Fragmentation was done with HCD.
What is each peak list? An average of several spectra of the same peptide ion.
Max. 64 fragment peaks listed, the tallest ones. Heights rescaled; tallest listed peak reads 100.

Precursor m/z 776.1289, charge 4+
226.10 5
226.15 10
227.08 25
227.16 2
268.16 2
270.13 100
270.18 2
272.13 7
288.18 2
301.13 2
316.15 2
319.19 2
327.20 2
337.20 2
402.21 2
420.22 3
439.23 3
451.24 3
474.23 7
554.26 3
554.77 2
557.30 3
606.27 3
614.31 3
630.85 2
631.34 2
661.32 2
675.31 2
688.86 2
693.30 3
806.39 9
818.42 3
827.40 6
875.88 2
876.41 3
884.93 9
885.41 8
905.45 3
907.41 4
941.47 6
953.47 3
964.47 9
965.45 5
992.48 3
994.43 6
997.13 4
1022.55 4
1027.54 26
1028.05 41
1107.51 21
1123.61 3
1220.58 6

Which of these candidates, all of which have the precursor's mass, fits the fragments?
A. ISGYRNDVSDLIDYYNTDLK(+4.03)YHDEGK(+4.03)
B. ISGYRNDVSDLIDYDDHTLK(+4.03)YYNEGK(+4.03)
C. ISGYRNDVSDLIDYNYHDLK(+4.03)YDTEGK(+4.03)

B
Matched b and y ions per candidate: 11 for A, 16 for B and 12 for C.

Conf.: confident, 99%
Labelled peaks:
337.20,y3
451.24,y4
614.31,y5
1022.55,y8
1123.61,y9
630.85,y10^2
827.40,y13^2
884.93,y14^2
941.47,y15^2
806.39,b7
905.45,b8
992.48,b9
1107.51,b10
554.26,b10^2
1220.58,b11
965.45,b24^3
319.19,y3-H2O
818.42,y13-H2O^2
876.41,y14-NH3^2
964.47,a9
316.15,int(SDL)